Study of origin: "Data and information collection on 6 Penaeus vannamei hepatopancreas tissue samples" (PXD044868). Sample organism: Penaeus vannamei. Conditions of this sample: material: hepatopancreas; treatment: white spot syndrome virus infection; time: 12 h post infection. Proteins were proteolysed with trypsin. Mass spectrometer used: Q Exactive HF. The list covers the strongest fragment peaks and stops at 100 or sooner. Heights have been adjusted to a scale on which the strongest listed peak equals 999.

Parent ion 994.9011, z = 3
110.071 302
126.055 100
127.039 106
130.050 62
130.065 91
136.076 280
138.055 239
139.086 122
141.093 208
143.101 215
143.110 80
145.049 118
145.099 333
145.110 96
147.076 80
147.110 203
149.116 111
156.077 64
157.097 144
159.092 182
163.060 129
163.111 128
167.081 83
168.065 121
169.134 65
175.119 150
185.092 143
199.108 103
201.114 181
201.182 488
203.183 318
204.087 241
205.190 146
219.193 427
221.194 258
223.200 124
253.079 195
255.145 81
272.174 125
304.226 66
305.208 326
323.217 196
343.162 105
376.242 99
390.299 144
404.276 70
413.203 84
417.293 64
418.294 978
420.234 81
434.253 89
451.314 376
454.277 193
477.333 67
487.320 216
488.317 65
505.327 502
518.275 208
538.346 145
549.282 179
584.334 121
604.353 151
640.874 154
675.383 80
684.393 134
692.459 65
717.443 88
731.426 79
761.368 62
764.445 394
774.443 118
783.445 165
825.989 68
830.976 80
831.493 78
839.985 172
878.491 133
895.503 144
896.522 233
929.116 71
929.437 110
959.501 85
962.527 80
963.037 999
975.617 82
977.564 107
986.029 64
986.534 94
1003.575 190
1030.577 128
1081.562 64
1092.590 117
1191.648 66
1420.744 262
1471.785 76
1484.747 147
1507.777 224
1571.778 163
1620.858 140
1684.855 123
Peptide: [+304.2054]-EDK[+304.2054]WISPTILVDVNPESK[+304.2054]
Estimated probability: 0.99
Could also be: none found
Modified residues: an iTRAQ 8-plex tag on the N-terminus, an iTRAQ 8-plex tag on K3 and an iTRAQ 8-plex tag on K18
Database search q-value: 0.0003
Source protein: Aldehyde dehydrogenase family 3 member B1 (C7M84_011378, A0A3R7Q7A4)
Location: 309-326
Precursor neutral mass: 2981.681 Da
Ion assignments:
ion	m/z
immonium W	159.09
b1	434.25
y1	451.31
y2	538.35
b2	549.28
b4²⁺	584.33
b5²⁺	640.87
b6-H2O²⁺	675.38
b6²⁺	684.39
y4	764.45
b8-H2O²⁺	774.44
b8²⁺	783.45
b9-H2O²⁺	830.98
b9²⁺	839.99
y5	878.49
b10²⁺	896.52
y6	977.56
b12²⁺	1003.58
y7	1092.59
y8	1191.65
Further peaks fit a co-eluting peptide: [+304.2054]-LSPELADVVGADVM[+15.9949]PR, 2+, precursor 995.04. Ions: y1 175.12, b2 505.33, y4 518.28, b4 731.43, y9 959.50, b7 1030.58, b12 1471.79, y14 1484.75, y15 1571.78